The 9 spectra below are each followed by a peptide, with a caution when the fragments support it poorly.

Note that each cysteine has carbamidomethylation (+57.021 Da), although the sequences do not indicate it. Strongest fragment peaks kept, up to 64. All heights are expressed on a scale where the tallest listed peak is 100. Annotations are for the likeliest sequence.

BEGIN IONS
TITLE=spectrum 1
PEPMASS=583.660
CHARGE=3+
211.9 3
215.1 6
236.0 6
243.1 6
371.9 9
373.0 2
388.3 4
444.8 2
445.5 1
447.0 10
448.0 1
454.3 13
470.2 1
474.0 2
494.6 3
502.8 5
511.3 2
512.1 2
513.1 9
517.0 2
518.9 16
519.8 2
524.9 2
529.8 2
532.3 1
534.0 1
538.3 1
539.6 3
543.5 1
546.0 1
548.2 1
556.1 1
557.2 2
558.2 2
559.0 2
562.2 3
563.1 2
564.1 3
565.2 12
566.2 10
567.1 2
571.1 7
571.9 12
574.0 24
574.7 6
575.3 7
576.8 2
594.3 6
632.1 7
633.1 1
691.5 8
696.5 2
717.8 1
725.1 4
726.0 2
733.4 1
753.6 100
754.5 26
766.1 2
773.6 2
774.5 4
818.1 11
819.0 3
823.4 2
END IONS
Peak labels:
- 444.8: y_7(2+)
- 632.1: y_10(2+) +FQV
- 725.1: y_12(2+) +GE
- 753.6: y_13(2+) +G
- 818.1: y_14(2+) +E
- 243.1: b_2 +LE
Putative IDs:
1. LEGGEFQVLPHLRPR with an M+1 precursor	0.99
Theoretical neutral mass: 1746.9529 Da
Intensity explained: 32%
Protein's organism: Chlamydomonas reinhardtii

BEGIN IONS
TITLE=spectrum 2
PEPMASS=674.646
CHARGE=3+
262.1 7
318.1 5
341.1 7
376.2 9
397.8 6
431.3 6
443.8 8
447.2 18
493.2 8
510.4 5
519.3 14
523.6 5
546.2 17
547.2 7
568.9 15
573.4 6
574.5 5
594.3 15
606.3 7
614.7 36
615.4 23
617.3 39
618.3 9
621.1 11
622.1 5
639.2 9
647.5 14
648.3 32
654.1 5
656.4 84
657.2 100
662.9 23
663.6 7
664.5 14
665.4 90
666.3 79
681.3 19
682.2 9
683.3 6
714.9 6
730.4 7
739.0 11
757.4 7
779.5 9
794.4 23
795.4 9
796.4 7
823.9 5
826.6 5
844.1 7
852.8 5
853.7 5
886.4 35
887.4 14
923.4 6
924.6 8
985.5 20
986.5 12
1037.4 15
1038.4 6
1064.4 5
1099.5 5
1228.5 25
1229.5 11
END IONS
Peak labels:
- 262.1: y_2 +SR
- 376.2: y_3 +N
- 447.2: y_4 +A
- 594.3: y_5 +M[Oxidation]
- 681.3: y_6 +S
- 341.1: y_6(2+)
- 794.4: y_7 +I
- 397.8: y_7(2+)
- 923.4: y_8 +E
- 1037.4: y_9 +N
- 519.3: y_9(2+)
- 568.9: y_10(2+) +V
- 739.0: y_13(2+) +PNE
- 318.1: b_2 +VW[Dioxidation]
- 431.3: b_3 +L
- 546.2: b_4 +D
- 757.4: b_6 +PN
- 886.4: b_7 +E
- 443.8: b_7(2+)
- 985.5: b_8 +V
- 493.2: b_8(2+)
- 1099.5: b_9 +N
- 1228.5: b_10 +E
- 614.7: b_10(2+)
- 714.9: b_12(2+) +IS
- 823.9: b_14(2+) +M[Oxidation]A
- 924.6: b_16(2+) +NS
- 510.4: y_9-18(2+)
- 779.5: b_13-18(2+)
- 547.2: b_4 M+1
- 682.2: y_6 M+1
- 795.4: y_7 M+1
- 887.4: b_7 M+1
- 986.5: b_8 M+1
- 1038.4: y_9 M+1
- 1229.5: b_10 M+1
Putative IDs:
1. VW[Dioxidation]LDPNEVNEISM[Oxidation]ANSR	0.90
Theoretical neutral mass: 2020.9160 Da
Intensity explained: 42%
Protein's organism: Chlamydomonas reinhardtii

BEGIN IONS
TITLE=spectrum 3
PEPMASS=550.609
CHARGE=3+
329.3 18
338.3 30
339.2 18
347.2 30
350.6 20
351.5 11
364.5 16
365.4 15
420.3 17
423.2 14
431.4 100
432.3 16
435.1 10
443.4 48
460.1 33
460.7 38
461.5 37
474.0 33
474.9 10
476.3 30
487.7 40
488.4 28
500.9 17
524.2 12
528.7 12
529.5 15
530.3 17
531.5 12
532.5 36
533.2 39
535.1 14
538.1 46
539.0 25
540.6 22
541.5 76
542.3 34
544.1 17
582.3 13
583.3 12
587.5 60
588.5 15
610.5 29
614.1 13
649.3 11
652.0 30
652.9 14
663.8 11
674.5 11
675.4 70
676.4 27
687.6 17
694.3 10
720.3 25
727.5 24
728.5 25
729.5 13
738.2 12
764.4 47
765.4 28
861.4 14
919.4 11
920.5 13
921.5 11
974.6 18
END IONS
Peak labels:
- 347.2: y_3 +ATR
- 476.3: y_4 +E
- 675.4: y_6 +QA
- 338.3: y_6(2+)
- 443.4: y_8(2+) +PL
- 500.9: y_9(2+) +D
- 614.1: y_11(2+) +PE
- 423.2: b_3 +HVW
- 649.3: b_5 +PE
- 764.4: b_6 +D
- 861.4: b_7 +P
- 431.4: b_7(2+)
- 974.6: b_8 +L
- 487.7: b_8(2+)
- 587.5: b_10(2+) +QA
- 652.0: b_11(2+) +E
- 687.6: b_12(2+) +A
- 530.3: y_5-17
- 676.4: y_6 M+1
- 765.4: b_6 M+1
Putative IDs:
1. HVWPEDPLQAEATR with an M+1 precursor	0.99
Theoretical neutral mass: 1647.8005 Da
Intensity explained: 42%
Protein's organism: Chlamydomonas reinhardtii

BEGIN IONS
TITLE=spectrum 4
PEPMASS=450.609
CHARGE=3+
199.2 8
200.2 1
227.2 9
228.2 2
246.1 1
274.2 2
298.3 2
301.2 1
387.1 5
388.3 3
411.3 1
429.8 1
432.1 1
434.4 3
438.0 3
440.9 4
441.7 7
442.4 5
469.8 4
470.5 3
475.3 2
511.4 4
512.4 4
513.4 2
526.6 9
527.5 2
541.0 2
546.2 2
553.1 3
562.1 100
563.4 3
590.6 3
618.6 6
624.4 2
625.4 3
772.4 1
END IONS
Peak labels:
- 475.3: y_4
- 434.4: y_8(2+)
- 469.8: y_9(2+) +A
- 526.6: y_10(2+) +L
- 562.1: y_11(2+) +A
- 618.6: y_12(2+) +L
- 227.2: b_2 +LL
- 298.3: b_3 +A
- 411.3: b_4 +L
- 438.0: b_9(2+)
- 199.2: a_2
Putative IDs:
1. LLALAAHLASVNR with an M+1 precursor	0.99
Theoretical neutral mass: 1347.7987 Da
Intensity explained: 69%
Protein's organism: Chlamydomonas reinhardtii

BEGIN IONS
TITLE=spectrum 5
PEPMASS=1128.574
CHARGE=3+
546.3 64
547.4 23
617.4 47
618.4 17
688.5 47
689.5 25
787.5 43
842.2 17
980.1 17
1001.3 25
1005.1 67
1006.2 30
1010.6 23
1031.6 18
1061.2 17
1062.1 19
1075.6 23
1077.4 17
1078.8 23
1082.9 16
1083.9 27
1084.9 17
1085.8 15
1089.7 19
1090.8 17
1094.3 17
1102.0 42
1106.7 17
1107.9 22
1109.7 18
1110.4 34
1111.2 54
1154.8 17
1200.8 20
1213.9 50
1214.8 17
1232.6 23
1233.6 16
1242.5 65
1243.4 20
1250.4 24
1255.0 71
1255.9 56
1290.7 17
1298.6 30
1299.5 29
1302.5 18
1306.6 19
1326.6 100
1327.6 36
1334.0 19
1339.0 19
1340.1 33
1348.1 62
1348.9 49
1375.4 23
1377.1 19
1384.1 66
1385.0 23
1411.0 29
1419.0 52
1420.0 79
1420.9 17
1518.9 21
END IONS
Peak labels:
- 546.3: y_6
- 617.4: y_7 +A
- 688.5: y_8 +A
- 787.5: y_9 +V
- 1200.8: y_13
- 1106.7: y_22(2+)
- 1518.9: b_14
- 1242.5: b_23(2+)
- 1348.1: b_25(2+) +LV
- 1384.1: b_26(2+) +A
- 1419.0: b_27(2+) +A
- 1298.6: b_24(2+) or y_14-17
- 547.4: y_6 M+1
- 618.4: y_7 M+1
- 689.5: y_8 M+1
Putative IDs:
1. GLATFNPIQTQVFTALYN[Deamidated]SDDNALVAAPTGSGK with an M+1 precursor	0.45
2. GLATFNPIQTQVFTALYNSDDNALVAAPTGSGK with an M+2 precursor	0.25
3. GLATFNPIQTQVFTALYNSDDN[Deamidated]ALVAAPTGSGK with an M+1 precursor	0.15
The 1 Da shift has two readings: isotope or deamidation.
Protein's organism: Chlamydomonas reinhardtii

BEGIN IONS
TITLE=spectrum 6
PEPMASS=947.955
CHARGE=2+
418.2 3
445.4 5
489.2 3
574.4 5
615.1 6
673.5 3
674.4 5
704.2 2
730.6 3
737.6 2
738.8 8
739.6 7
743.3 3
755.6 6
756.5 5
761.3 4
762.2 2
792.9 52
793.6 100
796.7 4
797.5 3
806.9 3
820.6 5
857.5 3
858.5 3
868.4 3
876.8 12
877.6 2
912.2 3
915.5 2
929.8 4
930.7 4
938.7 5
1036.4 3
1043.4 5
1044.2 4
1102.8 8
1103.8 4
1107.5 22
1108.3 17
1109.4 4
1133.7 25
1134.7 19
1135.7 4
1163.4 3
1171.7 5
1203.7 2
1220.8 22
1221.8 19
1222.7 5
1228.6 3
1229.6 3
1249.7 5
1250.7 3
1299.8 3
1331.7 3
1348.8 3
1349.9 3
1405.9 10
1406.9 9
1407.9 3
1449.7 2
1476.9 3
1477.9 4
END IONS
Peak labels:
- 445.4: y_4
- 574.4: y_5 +E
- 673.5: y_6 +V
- 820.6: y_7 +F
- 1133.7: y_10 +PSE
- 1220.8: y_11 +S
- 1348.8: y_12 +Q
- 1405.9: y_13 +G
- 1476.9: y_14 +A
- 738.8: y_14(2+)
- 876.8: y_16(2+) +CD
- 418.2: b_4
- 489.2: b_5 +A
- 674.4: b_7 +GQ
- 761.3: b_8 +S
- 1449.7: b_14
- 1203.7: y_11-17
- 1331.7: y_12-17
- 743.3: b_8-18
- 762.2: b_8 M+1
- 1134.7: y_10 M+1
- 1221.8: y_11 M+1
- 1349.9: y_12 M+1
- 1406.9: y_13 M+1
Putative IDs:
1. AACDAGQSPSEFVEGLKK with an M+1 precursor	0.99
Theoretical neutral mass: 1892.8938 Da
Intensity explained: 35%
Protein's organism: Chlamydomonas reinhardtii

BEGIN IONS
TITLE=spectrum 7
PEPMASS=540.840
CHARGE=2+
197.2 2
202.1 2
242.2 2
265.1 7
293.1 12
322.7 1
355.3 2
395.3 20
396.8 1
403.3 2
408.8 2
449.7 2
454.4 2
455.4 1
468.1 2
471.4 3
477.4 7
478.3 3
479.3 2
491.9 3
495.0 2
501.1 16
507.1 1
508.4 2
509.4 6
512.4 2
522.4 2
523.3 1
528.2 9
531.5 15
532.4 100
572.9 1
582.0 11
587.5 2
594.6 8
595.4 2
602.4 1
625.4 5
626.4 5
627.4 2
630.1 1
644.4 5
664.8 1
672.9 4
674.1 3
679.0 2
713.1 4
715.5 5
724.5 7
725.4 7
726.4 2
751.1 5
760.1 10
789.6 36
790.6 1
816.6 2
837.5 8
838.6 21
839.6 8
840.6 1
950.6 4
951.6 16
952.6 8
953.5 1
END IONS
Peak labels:
- 625.4: y_5
- 724.5: y_6 +V
- 837.5: y_7 +I
- 950.6: y_8 +I
- 454.4: b_4
Putative IDs:
1. KIIVFPFSK with an M+2 precursor	0.60

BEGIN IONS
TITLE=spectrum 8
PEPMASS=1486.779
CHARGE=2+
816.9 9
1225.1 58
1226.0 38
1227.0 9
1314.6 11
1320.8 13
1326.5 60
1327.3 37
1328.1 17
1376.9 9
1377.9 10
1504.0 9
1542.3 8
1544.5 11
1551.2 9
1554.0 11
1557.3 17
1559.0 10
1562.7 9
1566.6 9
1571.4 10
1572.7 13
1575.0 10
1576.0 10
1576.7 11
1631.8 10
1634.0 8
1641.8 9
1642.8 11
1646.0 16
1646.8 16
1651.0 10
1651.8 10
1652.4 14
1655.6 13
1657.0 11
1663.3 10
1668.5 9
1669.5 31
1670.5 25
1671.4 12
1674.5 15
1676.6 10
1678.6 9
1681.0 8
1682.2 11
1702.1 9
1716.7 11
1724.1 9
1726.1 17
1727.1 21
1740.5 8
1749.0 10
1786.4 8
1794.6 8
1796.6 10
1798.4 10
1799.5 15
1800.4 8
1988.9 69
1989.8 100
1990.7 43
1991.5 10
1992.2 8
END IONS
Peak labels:
- 1716.7: y_18
- 1326.5: b_14
Putative IDs:
1. VVGVDSSEAAVQLAAANAELNGLGGVASFVR with an M+1 precursor	0.30
2. LQGRPRHSHVSGRISGLGAGGNMWTPSR with an M+1 precursor	0.20
More than one sequence is compatible with the scan.

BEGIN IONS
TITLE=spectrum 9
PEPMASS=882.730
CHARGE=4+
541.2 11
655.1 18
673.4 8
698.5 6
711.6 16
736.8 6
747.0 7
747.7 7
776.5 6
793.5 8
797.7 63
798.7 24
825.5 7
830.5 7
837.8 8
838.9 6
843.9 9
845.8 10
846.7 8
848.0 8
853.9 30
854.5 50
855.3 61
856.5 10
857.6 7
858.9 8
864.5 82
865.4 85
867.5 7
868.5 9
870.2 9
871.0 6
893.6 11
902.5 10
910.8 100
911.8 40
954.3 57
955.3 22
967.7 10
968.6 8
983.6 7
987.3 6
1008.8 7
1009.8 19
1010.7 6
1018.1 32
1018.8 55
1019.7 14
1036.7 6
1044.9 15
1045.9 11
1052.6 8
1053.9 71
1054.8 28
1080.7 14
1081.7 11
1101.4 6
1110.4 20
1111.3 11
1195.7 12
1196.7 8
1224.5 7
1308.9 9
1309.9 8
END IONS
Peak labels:
- 954.3: y_16(2+)
- 1018.1: y_17(2+) +Q
- 1053.9: y_18(2+) +A
- 1110.4: y_19(2+) +L
- 1224.5: y_21(2+) +DL
- 698.5: b_6
- 797.7: b_7 +V
- 1080.7: b_10 +IGI
- 1195.7: b_11 +D
- 1308.9: b_12 +L
- 1036.7: y_8-18
- 1044.9: y_18-18(2+)
- 893.6: b_8-17
- 845.8: b_16-18(2+)
- 910.8: b_8 or y_15(2+)
- 967.7: b_9 or b_18(2+)
- 798.7: b_7 M+1
- 1081.7: b_10 M+1
- 1196.7: b_11 M+1
- 1309.9: b_12 M+1
Putative IDs:
1. LDQVNQVIGIDLLAQSLLPAIEELAEDKHWR with an M+1 precursor	0.85
Theoretical neutral mass: 3525.8831 Da
Intensity explained: 39%
Protein's organism: Chlamydomonas reinhardtii

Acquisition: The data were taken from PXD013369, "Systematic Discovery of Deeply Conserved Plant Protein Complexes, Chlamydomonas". Biological source: Chlamydomonas reinhardtii. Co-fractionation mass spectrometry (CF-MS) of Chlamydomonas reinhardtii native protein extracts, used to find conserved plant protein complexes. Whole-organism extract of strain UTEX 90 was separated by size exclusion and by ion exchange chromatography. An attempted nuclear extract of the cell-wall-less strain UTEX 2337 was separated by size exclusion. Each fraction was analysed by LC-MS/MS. The digestion used trypsin. Fragment tolerance: 0.5 m/z.